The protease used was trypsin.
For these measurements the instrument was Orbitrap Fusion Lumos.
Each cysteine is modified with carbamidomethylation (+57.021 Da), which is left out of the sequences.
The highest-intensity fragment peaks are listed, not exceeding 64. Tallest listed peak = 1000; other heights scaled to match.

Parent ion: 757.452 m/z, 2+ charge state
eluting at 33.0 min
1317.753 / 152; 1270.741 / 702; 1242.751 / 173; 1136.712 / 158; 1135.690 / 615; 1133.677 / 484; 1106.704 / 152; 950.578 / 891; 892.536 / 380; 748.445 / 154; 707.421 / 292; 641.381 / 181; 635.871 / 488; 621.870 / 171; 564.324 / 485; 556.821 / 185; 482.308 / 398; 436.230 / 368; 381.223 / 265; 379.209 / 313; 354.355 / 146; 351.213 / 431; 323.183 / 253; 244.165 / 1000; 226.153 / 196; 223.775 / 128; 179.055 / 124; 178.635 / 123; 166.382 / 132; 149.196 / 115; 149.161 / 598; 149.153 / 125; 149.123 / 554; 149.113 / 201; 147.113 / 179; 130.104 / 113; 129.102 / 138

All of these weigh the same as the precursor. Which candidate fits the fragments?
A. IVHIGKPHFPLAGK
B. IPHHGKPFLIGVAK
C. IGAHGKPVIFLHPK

C, namely IGAHGKPVIFLHPK. Totals of matched b and y ions: 1 for A, 1 for B and 12 for C.

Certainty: firm
Fragment matches: 147.113 = y1, 244.165 = y2, 381.223 = y3, 641.381 = y5, 950.578 = y8, 1135.690 = y10, 379.209 = b4, 436.230 = b5, 564.324 = b6, 1133.677 = b11, 1270.741 = b12, 635.871 = b12 2+, 129.102 = y1-H2O, 226.153 = y2-H2O, 351.213 = a4, 1242.751 = a12, 748.445 = precursor-H2O 2+, 323.183 = int HGK, 707.421 = int PVIFLH